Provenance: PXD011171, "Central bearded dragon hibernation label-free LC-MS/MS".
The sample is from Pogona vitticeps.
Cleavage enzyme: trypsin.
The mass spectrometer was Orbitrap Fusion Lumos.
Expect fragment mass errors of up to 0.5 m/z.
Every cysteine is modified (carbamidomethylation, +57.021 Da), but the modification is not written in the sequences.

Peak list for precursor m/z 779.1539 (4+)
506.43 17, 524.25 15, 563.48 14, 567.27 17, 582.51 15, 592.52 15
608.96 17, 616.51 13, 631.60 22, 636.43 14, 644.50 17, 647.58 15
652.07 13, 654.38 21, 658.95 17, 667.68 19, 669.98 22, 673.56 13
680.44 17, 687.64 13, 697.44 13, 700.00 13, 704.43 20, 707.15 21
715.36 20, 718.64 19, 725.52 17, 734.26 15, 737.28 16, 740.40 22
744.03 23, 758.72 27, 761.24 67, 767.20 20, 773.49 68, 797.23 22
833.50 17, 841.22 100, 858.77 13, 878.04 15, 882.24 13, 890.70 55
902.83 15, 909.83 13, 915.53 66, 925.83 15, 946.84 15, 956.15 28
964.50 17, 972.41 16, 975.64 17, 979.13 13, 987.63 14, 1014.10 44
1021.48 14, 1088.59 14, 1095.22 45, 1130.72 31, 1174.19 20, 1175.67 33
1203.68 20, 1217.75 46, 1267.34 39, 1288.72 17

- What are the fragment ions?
  506.43,y4
563.48,b6-H2O
680.44,b7
761.24,b15++
841.22,y15++
890.70,y16++
915.53,y25+++
956.15,y17++
987.63,y8
1088.59,y9 or b11
1095.22,y19++
1130.72,y20++
1174.19,y21++
1175.67,y10
1203.68,b12
1217.75,y22++
1267.34,y23++
1288.72,y11

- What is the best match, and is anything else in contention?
  VASLPLVSSAYDMVSAAYISTKESHPYVK
Certainty: 0.99
Other candidates: -

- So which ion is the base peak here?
  Ion: y15++. m/z: 841.22. Corresponds to the last 15 residues (SAAYISTKESHPYVK), charge 2+.